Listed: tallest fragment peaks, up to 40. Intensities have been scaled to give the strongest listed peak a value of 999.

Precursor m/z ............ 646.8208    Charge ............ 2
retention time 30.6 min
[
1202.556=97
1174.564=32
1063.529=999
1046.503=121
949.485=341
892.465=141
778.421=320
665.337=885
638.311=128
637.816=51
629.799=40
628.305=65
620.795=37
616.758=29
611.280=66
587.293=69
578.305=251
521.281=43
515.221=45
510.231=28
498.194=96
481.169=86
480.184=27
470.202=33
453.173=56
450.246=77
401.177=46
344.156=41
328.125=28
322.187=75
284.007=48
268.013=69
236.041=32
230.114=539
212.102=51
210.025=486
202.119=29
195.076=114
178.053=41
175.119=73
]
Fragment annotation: y1 +R (175.119), y2 +F (322.187), y3 +Q (450.246), y4 +A (521.281), y5 +G (578.305), y6 +S (665.337), y7 +I (778.421), y8 +N (892.465), y9 +G (949.485), y10 +N (1063.529), b2 +TQ (230.114), b3 +N (344.156), b4 +G (401.177), b5 +N (515.221), b6 +I (628.305), y10-NH3 (1046.503), y11-NH3 (1174.564), y11-H2O++ (587.293), b2-H2O (212.102), b5-NH3 (498.194), b6-NH3 (611.280), a2 (202.119), prec-H2O++ (637.816), prec-NH3++ (638.311)
Interpretation: TQNGNISGAQFR 99%
Mods: none
Elemental formula: C53H85N19O19
Precursor mass error: +0.1 ppm
Matched intensity: 79%
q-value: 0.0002
Protein: DAK2 domain protein (cbdbA1187, A0A916KMW4)
Location: 2-13
Taxon: Dehalococcoides mccartyi
Neutral mass: 1291.627 Da
Stretches of unproven order: T1-Q2

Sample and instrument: Sample source (organism): Dehalococcoides mccartyi CBDB1. Urea lysis with freeze/thaw and sonication, DTT/IAA, trypsin digestion, C18 desalting; acetyl-lysine peptides enriched with PTMScan antibody beads; nanoLC C18 100 min gradient, Orbitrap Fusion or Q Exactive HF, HCD data-dependent acquisition. Recorded for this sample: strain: CBDB1; material: cells; medium: carbonate-buffered synthetic medium with acetate, hydrogen and 1,2,3-trichlorobenzene. Digestion enzyme: trypsin.